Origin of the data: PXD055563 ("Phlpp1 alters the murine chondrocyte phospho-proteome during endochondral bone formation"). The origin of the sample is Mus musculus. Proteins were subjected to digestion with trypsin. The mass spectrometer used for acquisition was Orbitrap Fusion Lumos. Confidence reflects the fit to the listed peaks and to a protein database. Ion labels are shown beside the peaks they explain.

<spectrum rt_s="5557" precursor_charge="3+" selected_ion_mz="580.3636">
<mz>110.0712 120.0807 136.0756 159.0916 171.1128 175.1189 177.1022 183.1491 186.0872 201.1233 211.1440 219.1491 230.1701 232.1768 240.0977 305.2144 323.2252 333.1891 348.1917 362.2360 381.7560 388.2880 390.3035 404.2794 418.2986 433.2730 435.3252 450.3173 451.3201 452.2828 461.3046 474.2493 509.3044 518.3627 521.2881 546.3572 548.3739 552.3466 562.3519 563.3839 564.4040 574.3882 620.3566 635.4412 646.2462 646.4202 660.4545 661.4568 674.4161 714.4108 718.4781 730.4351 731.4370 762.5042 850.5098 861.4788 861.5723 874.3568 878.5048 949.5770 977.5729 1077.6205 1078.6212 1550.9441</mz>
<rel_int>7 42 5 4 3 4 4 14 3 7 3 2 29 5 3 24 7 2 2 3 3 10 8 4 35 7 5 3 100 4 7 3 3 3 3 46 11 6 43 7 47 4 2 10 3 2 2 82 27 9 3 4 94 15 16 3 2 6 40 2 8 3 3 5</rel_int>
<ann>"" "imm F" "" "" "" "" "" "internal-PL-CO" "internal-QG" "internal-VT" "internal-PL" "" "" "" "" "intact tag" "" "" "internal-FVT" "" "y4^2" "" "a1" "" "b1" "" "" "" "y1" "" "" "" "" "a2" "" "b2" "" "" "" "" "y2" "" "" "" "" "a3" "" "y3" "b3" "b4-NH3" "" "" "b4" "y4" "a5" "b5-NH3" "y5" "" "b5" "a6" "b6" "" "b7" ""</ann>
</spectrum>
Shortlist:
* [TMTpro]-LQQGFVTPLK[TMTpro] [99%]
Modifications: a TMTpro tag on the N-terminus and a TMTpro tag on K10
Monoisotopic mass: 1738.0638 Da
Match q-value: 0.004
Observed mass: 1738.069 Da
Residues the ladder does not order: none